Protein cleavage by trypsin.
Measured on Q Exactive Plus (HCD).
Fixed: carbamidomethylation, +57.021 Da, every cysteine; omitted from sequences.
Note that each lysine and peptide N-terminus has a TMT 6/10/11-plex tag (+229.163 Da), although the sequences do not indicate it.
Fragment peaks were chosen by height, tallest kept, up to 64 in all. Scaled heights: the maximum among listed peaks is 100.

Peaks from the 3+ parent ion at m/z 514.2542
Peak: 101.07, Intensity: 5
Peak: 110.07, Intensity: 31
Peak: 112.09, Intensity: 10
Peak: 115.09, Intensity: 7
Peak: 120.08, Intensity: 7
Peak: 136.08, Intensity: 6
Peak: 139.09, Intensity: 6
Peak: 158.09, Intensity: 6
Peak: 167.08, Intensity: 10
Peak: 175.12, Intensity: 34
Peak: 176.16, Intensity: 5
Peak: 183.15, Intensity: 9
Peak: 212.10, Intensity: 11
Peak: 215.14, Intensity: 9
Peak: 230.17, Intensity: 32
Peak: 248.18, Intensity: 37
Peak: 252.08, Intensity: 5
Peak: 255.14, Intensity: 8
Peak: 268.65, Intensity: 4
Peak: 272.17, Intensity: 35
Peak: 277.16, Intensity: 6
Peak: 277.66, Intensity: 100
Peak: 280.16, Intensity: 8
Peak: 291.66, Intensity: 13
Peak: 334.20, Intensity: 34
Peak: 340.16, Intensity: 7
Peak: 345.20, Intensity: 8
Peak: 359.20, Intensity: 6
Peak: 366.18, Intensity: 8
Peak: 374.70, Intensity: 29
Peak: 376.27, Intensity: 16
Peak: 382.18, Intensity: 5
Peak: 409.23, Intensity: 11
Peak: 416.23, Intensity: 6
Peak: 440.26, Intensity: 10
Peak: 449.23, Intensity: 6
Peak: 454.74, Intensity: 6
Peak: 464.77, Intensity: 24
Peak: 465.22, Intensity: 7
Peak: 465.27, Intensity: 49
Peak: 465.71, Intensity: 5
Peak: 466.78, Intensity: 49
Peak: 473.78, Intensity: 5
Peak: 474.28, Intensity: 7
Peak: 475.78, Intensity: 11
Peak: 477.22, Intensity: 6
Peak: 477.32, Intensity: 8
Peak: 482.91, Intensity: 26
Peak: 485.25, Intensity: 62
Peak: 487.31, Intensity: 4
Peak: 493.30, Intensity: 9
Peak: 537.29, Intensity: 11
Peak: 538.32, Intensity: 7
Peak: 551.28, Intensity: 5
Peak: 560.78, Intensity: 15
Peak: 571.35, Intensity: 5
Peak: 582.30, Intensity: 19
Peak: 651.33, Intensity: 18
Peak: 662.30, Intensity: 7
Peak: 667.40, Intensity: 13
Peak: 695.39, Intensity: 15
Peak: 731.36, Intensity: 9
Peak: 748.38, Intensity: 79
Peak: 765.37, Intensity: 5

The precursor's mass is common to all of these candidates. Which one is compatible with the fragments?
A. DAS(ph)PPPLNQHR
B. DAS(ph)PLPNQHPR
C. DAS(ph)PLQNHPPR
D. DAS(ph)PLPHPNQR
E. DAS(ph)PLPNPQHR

B, sequence DAS(ph)PLPNQHPR. b and y ions that find a matching peak: 3 for A, 9 for B, 6 for C, 6 for D and 7 for E.

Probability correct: 0.99
Fragment assignments: 748.38 (y6); 485.25 (b3-H3PO4); 272.17 (y2); 175.12 (y1); 230.17 (intact tag); 110.07 (immonium H); 374.70 (y6^2); 582.30 (b4-H3PO4); 651.33 (y5); 695.39 (b5-H3PO4); 537.29 (y4); 409.23 (y3); 112.09 (immonium R-NH3); 731.36 (y6-NH3); 345.20 (b1); 255.14 (y2-NH3); 366.18 (y6-NH3^2); 340.16 (internal PNQ); 416.23 (b2); 477.22 (internal PNQH); 158.09 (y1-NH3); 101.07 (immonium Q)